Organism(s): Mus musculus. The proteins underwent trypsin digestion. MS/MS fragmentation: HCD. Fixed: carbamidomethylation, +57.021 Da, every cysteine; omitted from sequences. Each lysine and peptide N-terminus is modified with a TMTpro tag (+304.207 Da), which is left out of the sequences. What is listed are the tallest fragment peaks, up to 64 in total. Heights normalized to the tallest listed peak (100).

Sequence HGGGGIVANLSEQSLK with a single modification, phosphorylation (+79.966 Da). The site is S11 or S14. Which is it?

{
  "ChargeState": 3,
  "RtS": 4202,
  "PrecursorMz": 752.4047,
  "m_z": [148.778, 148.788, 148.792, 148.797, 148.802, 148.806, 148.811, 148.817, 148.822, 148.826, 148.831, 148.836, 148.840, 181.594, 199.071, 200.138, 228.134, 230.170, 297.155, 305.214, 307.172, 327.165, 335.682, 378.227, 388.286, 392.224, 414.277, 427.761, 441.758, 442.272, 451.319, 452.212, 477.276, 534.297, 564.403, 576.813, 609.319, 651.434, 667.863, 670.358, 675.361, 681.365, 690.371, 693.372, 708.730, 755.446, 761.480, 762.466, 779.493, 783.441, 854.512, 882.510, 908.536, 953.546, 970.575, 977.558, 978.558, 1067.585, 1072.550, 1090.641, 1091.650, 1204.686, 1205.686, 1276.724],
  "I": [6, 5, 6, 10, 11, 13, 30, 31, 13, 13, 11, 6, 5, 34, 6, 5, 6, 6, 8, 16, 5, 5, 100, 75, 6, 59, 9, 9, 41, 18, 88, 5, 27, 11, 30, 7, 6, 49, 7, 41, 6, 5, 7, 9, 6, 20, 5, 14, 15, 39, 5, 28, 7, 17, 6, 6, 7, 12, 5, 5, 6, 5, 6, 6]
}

Judged by y3 at 651.434, y4 at 779.493 and y5 at 908.536, the fit is to S11 and not to S14. The site is S11, that is, HGGGGIVANLS(ph)EQSLK.

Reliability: firm, 99%
Fragment matches:
  335.68 b5²⁺
  451.32 y1
  392.22 b6²⁺
  651.43 y3
  441.76 b7²⁺
  670.36 b5
  783.44 b6
  564.40 y2
  882.51 b7
  477.28 b8²⁺
  755.45 a6
  442.27 b1
  953.55 b8
  305.21 tag ion
  779.49 y4
  762.47 y4-NH3
  1067.59 b9
  534.30 b9²⁺
  414.28 a1
  908.54 y5
  978.56 y6-H3PO4 iso1
  1091.65 y7-H3PO4 iso1
  228.13 internal NL
  977.56 y6-H3PO4
  1205.69 y8-H3PO4 iso1
  200.14 internal NL-CO
  307.17 b4²⁺
  1204.69 y8-H3PO4
  761.48 y4-H2O
  854.51 a7
  1090.64 y7-H3PO4